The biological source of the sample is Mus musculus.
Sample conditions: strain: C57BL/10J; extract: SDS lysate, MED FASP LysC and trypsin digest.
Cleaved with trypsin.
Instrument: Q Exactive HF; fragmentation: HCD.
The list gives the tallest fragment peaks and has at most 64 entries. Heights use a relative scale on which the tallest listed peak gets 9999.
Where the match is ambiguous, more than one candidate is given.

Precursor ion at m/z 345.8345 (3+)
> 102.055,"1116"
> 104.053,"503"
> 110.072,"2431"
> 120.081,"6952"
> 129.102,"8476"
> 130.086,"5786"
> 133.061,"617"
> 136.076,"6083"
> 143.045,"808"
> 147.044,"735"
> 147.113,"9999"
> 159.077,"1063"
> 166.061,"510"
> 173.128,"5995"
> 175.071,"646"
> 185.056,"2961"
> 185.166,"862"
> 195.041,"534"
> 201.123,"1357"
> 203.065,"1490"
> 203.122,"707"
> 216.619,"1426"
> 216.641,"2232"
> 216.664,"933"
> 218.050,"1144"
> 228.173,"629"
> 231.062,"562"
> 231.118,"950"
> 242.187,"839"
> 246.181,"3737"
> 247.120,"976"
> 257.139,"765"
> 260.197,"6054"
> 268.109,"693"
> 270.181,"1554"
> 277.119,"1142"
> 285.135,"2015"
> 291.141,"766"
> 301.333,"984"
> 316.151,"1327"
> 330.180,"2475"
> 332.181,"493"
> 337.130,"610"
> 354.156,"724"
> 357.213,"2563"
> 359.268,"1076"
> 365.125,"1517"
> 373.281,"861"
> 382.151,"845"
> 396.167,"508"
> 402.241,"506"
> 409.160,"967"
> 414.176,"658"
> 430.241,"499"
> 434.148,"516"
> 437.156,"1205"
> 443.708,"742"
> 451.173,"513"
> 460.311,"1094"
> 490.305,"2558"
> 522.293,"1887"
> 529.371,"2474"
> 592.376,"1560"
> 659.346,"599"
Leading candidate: DNFHFEVK
Match confidence: high
Modifications: none; Elemental formula: C48H66N12O14; Precursor error: -0.5 ppm; Matched intensity: 41%; Bond coverage: 4 of 7; From protein: NAD(P) transhydrogenase, mitochondrial (Nnt, Q61941); Organism: Mus musculus; Precursor neutral mass: 1034.482 Da; Order taken from the database: D1-F3, F5-E6
Peaks accounted for:
y1: 147.11
y2: 246.18
y4: 522.29
y5: 659.35
y5^2: 330.18
y1-18: 129.10
y1-17: 130.09
y2-18: 228.17
y3-18: 357.21
int. HFE-18: 396.17
int. HFE: 414.18
immonium E: 102.06
immonium H: 110.07
immonium F: 120.08